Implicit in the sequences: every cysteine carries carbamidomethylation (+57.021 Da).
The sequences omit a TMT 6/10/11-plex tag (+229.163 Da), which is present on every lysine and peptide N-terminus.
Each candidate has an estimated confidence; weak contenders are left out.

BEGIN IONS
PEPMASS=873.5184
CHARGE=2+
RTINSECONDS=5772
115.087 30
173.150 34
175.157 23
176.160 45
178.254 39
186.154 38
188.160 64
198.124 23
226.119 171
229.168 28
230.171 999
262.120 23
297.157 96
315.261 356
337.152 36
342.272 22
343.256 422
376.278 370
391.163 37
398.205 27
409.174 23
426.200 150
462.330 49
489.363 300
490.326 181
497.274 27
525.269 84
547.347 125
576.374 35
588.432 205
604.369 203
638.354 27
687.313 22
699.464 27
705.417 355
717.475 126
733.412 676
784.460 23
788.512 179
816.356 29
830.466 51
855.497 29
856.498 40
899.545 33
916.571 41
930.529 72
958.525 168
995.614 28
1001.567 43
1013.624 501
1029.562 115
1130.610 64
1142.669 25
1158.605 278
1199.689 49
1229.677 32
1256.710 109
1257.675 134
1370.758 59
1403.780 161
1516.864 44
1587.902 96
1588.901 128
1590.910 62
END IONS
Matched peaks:
376.278  y1 +K
489.363  y2 +L
588.432  y3 +V
717.475  y4 +E
788.512  y5 +A
916.571  y6 +Q
1013.624  y7 +P
1142.669  y8 +E
1199.689  y9 +G
1256.710  y10 +G
1403.780  y11 +F
343.256  b1 +I
490.326  b2 +F
547.347  b3 +G
604.369  b4 +G
733.412  b5 +E
830.466  b6 +P
958.525  b7 +Q
1029.562  b8 +A
1158.605  b9 +E
1257.675  b10 +V
1370.758  b11 +L
699.464  y4-H2O
899.545  y6-NH3
995.614  y7-H2O
315.261  a1
462.330  a2
576.374  a4
705.417  a5
930.529  a7
1001.567  a8
1130.610  a9
1229.677  a10
198.124  int(PQ-CO)
226.119  int(PQ)
262.120  int(FGG)
297.157  int(PQA)
391.163  int(FGGE)
426.200  int(EPQA)
525.269  int(PQAEV)
638.354  int(PQAEVL)
230.171  tag ion
Putative IDs:
#1 IFGGEPQAEVLK (high, 99%)
Share of listed intensity explained: 89% | Protein's organism: Desulfitobacterium hafniense | Observed mass: 1745.022 Da

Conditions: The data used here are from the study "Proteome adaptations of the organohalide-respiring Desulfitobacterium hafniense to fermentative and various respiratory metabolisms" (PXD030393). The sample material stems from Desulfitobacterium hafniense DCB-2. Sample conditions: strain: DCB-2; material: cells; extract: OFF-Gel peptide fraction; fraction: 02. Proteolytic enzyme: trypsin. MS/MS on Orbitrap Fusion Lumos, fragmentation by HCD.